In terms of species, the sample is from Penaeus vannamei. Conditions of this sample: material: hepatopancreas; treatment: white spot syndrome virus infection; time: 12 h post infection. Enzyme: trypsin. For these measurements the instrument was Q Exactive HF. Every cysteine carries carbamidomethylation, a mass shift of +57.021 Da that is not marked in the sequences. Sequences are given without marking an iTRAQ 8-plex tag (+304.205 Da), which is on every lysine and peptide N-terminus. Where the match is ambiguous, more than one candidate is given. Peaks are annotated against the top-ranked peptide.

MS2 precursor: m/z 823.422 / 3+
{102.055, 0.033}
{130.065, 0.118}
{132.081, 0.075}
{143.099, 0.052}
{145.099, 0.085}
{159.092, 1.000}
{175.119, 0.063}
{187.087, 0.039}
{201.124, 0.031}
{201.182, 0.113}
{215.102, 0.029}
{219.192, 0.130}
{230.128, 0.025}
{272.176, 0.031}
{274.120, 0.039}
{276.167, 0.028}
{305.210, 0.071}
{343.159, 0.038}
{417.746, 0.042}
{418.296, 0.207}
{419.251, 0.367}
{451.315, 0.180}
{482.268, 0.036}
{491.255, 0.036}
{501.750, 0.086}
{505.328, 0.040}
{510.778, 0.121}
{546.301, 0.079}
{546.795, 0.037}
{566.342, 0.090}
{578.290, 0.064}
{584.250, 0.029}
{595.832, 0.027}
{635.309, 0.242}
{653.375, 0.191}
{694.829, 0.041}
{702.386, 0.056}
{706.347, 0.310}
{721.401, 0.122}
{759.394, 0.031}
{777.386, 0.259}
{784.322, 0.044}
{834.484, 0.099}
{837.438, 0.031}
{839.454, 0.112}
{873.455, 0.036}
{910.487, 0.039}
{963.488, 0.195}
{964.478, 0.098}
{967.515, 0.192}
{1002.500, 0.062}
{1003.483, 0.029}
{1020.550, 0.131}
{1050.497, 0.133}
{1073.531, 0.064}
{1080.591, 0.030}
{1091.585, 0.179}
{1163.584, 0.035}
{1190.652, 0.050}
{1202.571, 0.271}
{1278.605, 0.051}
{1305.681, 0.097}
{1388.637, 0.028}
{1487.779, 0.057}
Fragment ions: y1 +R at 175.12, y2 +T at 276.17, y4 +NT at 491.26, y5 +S at 578.29, y6 +G at 635.31, y7 +A at 706.35, y8 +A at 777.39, y10 +SW at 1050.50, y11 +L at 1163.58, y12 +D at 1278.61, b1 +I at 418.30, b2 +S at 505.33, b4 +SE at 721.40, b5 +L at 834.48, b7 +EG at 1020.55, b8 +A at 1091.59, b9 +V at 1190.65, b10 +D at 1305.68, b12-18 at 1487.78, int. LS at 201.12, int. VD at 215.10, int. SW at 274.12, int. GAVD at 343.16, imm(E) at 102.06, imm(W) at 159.09, intact tag at 305.21
Sequence: ISSELEGAVDLSWAAGSNTTR
Certainty: very strong, 99%
Modifications: only the fixed ones
Molecular formula: C98[13C]7H170N29[15N]O38
Monoisotopic mass: 2467.2498 Da
Matched intensity: 51%
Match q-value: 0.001
Precursor neutral mass: 2467.244 Da
Order taken from the database: S3-E4, E6-G7, S12-W13, N18-T19